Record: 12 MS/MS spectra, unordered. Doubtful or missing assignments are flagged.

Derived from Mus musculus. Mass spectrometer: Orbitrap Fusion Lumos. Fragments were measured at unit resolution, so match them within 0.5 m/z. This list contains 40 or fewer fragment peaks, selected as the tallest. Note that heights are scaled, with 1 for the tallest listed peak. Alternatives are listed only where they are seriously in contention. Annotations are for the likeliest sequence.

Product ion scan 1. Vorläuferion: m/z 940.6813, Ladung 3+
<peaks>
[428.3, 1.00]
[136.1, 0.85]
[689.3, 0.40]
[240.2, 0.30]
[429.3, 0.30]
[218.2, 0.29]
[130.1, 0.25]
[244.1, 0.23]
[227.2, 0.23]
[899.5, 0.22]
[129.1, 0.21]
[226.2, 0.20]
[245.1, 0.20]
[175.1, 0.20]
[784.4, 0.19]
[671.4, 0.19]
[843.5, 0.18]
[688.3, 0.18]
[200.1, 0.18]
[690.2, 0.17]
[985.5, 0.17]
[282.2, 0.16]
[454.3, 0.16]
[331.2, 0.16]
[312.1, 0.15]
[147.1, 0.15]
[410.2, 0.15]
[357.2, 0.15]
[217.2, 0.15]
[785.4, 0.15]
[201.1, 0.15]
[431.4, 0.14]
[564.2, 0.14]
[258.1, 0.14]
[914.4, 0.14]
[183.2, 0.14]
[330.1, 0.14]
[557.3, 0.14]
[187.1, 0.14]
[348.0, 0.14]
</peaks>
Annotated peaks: -
Call: none found

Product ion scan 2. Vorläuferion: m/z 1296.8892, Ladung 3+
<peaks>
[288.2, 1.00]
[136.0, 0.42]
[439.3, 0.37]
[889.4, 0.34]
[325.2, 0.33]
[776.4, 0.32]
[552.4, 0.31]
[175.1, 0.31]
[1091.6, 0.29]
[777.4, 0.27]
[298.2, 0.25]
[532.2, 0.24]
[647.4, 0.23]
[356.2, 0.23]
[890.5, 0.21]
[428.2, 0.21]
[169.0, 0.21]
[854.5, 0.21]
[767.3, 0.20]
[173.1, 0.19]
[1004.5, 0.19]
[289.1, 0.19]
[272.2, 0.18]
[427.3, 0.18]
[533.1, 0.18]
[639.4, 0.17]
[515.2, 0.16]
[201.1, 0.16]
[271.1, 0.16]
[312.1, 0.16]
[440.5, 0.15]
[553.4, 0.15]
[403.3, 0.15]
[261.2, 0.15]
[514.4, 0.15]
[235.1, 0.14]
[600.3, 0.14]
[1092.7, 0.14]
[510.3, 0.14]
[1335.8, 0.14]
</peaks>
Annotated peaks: -
Call: unidentified

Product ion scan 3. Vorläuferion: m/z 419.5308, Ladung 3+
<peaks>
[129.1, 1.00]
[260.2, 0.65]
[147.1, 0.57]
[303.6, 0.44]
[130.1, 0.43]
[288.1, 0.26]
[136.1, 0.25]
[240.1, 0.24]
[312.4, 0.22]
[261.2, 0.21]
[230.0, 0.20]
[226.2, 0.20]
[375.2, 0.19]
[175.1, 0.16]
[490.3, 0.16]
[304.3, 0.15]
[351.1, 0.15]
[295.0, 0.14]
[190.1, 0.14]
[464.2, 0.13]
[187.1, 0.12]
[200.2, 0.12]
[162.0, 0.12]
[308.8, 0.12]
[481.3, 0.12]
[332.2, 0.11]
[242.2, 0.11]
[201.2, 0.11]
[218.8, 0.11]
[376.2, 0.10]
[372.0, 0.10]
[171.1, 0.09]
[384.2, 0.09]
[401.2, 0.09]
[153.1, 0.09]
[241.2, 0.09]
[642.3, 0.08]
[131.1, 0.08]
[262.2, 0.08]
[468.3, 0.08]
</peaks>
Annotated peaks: -
Call: unknown

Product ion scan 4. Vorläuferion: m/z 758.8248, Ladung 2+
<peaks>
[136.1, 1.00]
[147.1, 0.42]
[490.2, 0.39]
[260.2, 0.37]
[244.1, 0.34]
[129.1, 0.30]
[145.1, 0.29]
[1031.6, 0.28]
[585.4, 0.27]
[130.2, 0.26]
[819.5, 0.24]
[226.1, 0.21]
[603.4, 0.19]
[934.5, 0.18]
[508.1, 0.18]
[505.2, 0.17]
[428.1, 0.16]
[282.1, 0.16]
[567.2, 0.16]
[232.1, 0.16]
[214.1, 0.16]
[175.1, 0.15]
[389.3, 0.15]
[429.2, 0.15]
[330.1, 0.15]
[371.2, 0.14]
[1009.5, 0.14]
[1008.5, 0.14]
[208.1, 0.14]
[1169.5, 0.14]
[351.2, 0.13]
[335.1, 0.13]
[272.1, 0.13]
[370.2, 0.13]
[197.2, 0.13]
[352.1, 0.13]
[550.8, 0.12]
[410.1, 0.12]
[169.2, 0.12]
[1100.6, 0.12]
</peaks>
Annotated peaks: 147.1: y1 +K, 260.2: y2 +L, 389.3: y3 +E, 490.2: y4 +T, 603.4: y5 +I, 819.5: y7 +SE, 934.5: y8 +D, 1031.6: y9 +P, 145.1: b2 +SG, 232.1: b3 +S, 129.1: y1-H2O, 371.2: y3-H2O, 585.4: y5-H2O, 1100.6: y10-H3PO4, 550.8: y10-H3PO4++, 214.1: b3-H2O
Call: SGSSS(ph)PDSEITELK, probability 90%
Molecular formula: C58H98N15O30P; Share of listed intensity explained: 45%; Stretches of unproven order: S1-G2, S4-S5, S8-E9

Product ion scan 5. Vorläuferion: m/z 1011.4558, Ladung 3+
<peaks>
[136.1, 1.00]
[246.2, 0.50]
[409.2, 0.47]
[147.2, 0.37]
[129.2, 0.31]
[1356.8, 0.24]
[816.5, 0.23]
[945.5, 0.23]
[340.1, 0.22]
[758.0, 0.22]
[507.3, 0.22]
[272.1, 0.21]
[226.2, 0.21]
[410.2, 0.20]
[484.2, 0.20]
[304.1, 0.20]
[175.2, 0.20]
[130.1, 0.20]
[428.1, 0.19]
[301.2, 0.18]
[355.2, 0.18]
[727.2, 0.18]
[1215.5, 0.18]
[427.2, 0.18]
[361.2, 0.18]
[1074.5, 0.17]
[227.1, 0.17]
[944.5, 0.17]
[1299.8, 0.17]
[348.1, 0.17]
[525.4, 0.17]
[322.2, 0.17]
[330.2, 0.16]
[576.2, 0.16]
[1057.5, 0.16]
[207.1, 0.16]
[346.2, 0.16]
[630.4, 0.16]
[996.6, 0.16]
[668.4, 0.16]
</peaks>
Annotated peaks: 147.2: y1 +K, 246.2: y2 +V, 361.2: y3 +D, 630.4: y6 +GVL, 816.5: y8 +GE, 945.5: y9 +E, 1074.5: y10 +E, 1299.8: y12 +PQ, 1356.8: y13 +G, 944.5: y26+++, 340.1: b3 +DSH, 427.2: b4 +S, 525.4: b10++, 576.2: b11++ +T, 129.2: y1-H2O, 1057.5: y10-NH3, 322.2: b3-H2O, 1215.5: b12-H3PO4, 175.2: a2, 409.2: b4-H2O or y8++, 136.1: Imm-Y
Call: DSHSPEGS(ph)TATYHLLGPQEEGEGVLDVK, probability 40% / DSHSPEGSTAT(ph)YHLLGPQEEGEGVLDVK, probability 25% / DSHSPEGST(ph)ATYHLLGPQEEGEGVLDVK, probability 25% / DSHS(ph)PEGSTATYHLLGPQEEGEGVLDVK, probability 5%

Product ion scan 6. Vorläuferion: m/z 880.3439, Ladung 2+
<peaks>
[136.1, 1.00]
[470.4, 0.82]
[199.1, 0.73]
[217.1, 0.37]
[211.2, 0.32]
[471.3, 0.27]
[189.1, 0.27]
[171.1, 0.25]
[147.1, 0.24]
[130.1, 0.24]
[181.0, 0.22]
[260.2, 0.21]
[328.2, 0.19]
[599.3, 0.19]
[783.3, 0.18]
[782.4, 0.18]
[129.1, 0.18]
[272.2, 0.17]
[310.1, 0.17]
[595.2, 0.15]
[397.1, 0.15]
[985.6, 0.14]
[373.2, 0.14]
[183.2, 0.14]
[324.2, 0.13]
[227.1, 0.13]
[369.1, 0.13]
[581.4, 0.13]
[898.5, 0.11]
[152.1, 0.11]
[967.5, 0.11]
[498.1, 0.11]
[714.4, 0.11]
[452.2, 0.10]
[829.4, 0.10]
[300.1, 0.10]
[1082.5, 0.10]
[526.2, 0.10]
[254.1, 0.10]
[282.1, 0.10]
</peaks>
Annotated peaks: 147.1: y1 +K, 260.2: y2 +I, 373.2: y3 +L, 470.4: y4 +P, 599.3: y5 +E, 714.4: y6 +D, 829.4: y7 +D, 217.1: b2 +ES, 129.1: y1-H2O, 130.1: y1-NH3, 452.2: y4-H2O, 581.4: y5-H2O, 898.5: y8-H3PO4, 985.6: y9-H3PO4, 199.1: b2-H2O, 328.2: b3-H2O, 189.1: a2, 471.3: y4 13C
Call: ESESEDSS(ph)DDEPLIK, probability 60% / ESESEDS(ph)SDDEPLIK, probability 30%

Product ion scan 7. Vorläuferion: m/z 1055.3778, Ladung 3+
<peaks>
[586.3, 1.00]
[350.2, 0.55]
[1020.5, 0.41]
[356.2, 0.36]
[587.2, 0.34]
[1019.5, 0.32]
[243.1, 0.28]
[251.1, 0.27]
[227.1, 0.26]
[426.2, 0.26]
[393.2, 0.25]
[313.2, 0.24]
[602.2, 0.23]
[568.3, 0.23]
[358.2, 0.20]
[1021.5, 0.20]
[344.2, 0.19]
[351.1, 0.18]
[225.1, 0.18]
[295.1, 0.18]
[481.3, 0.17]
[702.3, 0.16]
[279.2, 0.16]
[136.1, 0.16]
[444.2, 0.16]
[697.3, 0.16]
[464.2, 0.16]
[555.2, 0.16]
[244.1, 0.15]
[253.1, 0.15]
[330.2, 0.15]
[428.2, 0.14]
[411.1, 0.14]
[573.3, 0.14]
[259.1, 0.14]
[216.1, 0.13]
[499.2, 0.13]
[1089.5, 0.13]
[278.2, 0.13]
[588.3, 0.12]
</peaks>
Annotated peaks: -
Call: unassigned

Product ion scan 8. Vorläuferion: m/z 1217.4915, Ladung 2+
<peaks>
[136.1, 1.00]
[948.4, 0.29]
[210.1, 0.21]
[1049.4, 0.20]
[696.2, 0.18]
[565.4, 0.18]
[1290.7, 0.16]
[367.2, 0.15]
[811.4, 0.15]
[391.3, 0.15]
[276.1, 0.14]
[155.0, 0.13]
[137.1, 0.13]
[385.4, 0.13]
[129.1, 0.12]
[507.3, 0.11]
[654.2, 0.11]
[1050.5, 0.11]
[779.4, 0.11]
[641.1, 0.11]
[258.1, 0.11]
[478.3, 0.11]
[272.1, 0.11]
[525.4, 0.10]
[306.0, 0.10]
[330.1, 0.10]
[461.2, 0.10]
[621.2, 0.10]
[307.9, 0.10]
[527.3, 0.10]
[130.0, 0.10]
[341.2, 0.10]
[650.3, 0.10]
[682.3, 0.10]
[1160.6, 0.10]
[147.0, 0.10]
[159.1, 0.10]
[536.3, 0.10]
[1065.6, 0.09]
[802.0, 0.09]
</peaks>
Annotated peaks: -
Call: unknown

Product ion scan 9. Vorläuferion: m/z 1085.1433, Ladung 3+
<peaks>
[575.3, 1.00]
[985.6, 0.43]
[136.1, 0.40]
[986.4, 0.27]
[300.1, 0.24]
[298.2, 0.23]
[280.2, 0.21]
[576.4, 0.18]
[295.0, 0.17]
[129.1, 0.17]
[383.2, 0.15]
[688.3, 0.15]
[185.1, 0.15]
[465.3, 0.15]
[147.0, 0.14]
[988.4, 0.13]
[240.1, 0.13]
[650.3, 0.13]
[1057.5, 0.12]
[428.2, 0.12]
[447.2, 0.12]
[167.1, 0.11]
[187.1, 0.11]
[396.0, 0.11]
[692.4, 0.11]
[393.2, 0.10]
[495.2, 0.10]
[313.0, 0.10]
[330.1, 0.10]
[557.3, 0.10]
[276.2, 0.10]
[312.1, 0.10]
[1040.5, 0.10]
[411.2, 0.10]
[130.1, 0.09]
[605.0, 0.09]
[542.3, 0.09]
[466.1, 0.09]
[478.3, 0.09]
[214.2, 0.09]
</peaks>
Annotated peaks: -
Call: unknown

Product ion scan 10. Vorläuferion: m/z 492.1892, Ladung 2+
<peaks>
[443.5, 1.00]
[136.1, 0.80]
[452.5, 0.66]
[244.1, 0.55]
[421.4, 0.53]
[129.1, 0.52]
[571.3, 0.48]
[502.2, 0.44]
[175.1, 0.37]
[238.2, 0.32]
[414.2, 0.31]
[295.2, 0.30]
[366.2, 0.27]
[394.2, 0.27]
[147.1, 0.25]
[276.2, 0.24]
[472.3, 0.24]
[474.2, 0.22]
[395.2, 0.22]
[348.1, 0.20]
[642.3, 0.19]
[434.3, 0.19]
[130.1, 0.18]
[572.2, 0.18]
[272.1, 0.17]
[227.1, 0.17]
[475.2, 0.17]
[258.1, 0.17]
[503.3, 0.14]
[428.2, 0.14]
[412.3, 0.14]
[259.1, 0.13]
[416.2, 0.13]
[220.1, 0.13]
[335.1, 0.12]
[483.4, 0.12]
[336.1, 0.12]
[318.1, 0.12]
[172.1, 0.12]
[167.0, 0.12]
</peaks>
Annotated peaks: 147.1: y1 +K, 276.2: y2 +E, 572.2: y4 +S(ph)E, 428.2: y7++ +DAP, 129.1: b2 +AG, 244.1: b3 +D, 412.3: b5 +AP, 474.2: y4-H3PO4, 571.3: y5-H3PO4, 642.3: y6-H3PO4, 394.2: b5-H2O, 443.5: p-H3PO4++, 483.4: p-H2O++
Call: AGDAPS(ph)EEK, probability 99%
Molecular formula: C36H59N10O20P; Share of listed intensity explained: 39%; Stretches of unproven order: A1-G2, A4-P5, S6-E7

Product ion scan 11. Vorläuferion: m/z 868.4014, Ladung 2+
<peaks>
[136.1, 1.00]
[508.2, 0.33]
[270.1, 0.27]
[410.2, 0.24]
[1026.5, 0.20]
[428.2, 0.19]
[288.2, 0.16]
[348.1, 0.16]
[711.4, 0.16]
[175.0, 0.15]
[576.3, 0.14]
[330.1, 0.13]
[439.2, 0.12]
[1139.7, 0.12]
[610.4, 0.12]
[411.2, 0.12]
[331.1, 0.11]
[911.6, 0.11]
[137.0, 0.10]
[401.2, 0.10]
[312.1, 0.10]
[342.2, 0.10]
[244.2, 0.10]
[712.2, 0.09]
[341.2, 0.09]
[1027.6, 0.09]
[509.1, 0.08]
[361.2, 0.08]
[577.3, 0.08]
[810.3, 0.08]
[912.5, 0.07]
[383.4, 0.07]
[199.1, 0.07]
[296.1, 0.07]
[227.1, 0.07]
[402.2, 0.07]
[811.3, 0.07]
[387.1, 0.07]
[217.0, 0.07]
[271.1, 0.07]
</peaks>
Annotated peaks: 342.2: y2 +S(ph)R, 288.2: b3 +SSL, 401.2: b4 +L, 244.2: y2-H3PO4, 428.2: y4-H3PO4, 508.2: y4-H2O, 270.1: b3-H2O, 383.4: b4-H2O, 175.0: b2 or y1, 509.1: y4-H2O 13C
Call: SSLLLDT(ph)VTSIPSS(ph)R, probability 35% / SSLLLDTVTS(ph)IPSS(ph)R, probability 15% / SSLLLDTVT(ph)SIPSS(ph)R, probability 10% / S(ph)SLLLDTVTSIPSS(ph)R, probability 10% / none of these, probability 30%

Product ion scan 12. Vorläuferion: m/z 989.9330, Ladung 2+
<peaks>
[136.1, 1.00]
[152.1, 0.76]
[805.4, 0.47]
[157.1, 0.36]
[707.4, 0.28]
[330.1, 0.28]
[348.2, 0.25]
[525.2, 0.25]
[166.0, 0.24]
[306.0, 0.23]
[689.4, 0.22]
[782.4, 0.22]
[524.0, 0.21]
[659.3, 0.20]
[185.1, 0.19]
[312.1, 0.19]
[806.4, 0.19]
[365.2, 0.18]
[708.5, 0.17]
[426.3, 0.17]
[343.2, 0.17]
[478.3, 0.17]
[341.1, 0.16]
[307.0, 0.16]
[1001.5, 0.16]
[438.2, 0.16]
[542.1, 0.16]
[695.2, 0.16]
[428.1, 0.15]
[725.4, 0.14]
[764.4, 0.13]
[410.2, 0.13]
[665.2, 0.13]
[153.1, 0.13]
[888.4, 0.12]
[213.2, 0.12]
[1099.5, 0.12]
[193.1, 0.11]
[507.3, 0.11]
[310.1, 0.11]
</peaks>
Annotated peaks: -
Call: none found